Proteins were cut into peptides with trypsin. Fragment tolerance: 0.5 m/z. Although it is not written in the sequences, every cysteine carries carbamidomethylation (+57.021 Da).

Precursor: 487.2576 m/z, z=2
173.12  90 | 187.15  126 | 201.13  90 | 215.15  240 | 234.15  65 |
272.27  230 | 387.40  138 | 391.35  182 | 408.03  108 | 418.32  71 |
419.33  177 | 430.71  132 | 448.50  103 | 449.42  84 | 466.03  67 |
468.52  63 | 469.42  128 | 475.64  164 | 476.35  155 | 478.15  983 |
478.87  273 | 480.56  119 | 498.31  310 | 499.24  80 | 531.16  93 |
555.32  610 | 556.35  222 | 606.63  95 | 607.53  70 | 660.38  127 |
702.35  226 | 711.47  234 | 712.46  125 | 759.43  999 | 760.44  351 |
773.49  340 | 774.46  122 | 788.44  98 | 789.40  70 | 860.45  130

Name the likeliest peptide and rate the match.
ITGFGPEPR
P(correct): 0.99

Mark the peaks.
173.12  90 unassigned | 187.15  126 a2 | 201.13  90 unassigned | 215.15  240 b2 | 234.15  65 unassigned |
272.27  230 y2 or b3 | 387.40  138 unassigned | 391.35  182 unassigned | 408.03  108 unassigned | 418.32  71 unassigned |
419.33  177 b4 | 430.71  132 y8^2+ | 448.50  103 unassigned | 449.42  84 unassigned | 466.03  67 unassigned |
468.52  63 unassigned | 469.42  128 unassigned | 475.64  164 unassigned | 476.35  155 b5 | 478.15  983 p-H2O^2+ |
478.87  273 unassigned | 480.56  119 unassigned | 498.31  310 y4 | 499.24  80 y4 isotope | 531.16  93 unassigned |
555.32  610 y5 | 556.35  222 y5 isotope | 606.63  95 unassigned | 607.53  70 unassigned | 660.38  127 unassigned |
702.35  226 y6 or b7 | 711.47  234 unassigned | 712.46  125 unassigned | 759.43  999 y7 | 760.44  351 y7 isotope |
773.49  340 unassigned | 774.46  122 unassigned | 788.44  98 unassigned | 789.40  70 unassigned | 860.45  130 y8